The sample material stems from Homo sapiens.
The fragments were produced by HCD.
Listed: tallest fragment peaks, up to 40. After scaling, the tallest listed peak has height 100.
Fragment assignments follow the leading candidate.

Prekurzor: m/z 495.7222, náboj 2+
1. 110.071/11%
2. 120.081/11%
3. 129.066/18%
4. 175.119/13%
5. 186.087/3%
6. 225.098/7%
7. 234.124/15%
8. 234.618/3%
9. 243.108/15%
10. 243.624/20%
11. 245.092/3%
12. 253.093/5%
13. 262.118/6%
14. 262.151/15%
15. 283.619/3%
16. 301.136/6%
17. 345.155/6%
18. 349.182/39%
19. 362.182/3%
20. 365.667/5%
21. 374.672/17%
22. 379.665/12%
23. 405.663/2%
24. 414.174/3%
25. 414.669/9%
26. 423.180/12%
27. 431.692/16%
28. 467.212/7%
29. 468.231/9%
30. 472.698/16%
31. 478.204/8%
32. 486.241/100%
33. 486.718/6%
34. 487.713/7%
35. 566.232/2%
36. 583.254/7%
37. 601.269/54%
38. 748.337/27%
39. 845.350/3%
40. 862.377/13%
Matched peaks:
175.119  y1 +R
262.151  y2 +S
349.182  y3 +S
486.241  y4 +H
243.624  y4^2
601.269  y5 +D
301.136  y5^2
748.337  y6 +F
374.672  y6^2
862.377  y7 +N
431.692  y7^2
467.212  y8^2 +A
129.066  b2 +GA
243.108  b3 +N
468.231  y4-18
234.618  y4-18^2
583.254  y5-18
365.667  y6-18^2
845.350  y7-17
423.180  y7-17^2
225.098  b3-18
486.718  precursor-18^2
186.087  AN internal
234.124  NF-28 internal
253.093  DH internal
262.118  NF internal
110.071  immonium H
120.081  immonium F
Best match: GANFDHSSR [firm, 99%]
Modified residues: none; Theoretical neutral mass: 989.4315 Da; Intensity explained: 86%; Backbone bonds with an ion: 8 of 8; Measured neutral mass: 989.430 Da